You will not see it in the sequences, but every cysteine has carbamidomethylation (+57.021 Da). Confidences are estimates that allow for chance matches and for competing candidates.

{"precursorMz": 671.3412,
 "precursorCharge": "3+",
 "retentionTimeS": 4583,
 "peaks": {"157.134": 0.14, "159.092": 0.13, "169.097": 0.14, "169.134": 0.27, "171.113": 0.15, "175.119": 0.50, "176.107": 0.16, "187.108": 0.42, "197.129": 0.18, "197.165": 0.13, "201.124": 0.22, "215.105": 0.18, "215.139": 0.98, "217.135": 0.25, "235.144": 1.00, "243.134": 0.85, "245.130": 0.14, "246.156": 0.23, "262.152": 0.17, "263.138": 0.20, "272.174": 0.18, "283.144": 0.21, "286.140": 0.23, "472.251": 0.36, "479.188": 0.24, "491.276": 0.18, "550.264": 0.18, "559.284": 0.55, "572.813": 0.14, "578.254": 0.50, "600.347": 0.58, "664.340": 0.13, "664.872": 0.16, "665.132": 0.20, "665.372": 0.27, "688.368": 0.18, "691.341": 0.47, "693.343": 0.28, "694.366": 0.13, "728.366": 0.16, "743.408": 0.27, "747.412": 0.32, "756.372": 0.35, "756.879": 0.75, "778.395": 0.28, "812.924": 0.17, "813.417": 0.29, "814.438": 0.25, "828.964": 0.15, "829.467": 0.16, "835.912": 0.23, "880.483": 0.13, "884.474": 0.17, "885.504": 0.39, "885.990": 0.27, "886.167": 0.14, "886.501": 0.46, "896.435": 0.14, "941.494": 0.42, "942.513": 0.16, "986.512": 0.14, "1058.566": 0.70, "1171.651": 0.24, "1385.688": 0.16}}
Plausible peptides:
- LEVDGISEDIGHFPQSLR [very strong, 99%]
PTMs: none
Formula: C88H138N24O30
Monoisotopic mass: 2011.0011 Da
Measured neutral mass: 2011.002 Da
Order taken from the database: L1-E2, G5-I6, S7-I10, P14-L17
Peak annotations: a2 (215.139), b2 (243.134), y5 (600.347), y1 (175.119), y8 (941.494), y6 (747.412), y14(2+) (778.395), y12(2+) (693.343), int. DGI (286.140), y15(2+) (835.912), y7 (884.474), y12 (1385.688)

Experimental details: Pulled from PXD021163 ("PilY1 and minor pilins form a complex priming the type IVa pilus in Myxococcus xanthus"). The analysed material came from Myxococcus xanthus DK 1622. Experimental condition: strain: DK1622 derivative. The proteins were cleaved with trypsin. Instrument for these spectra: Q Exactive.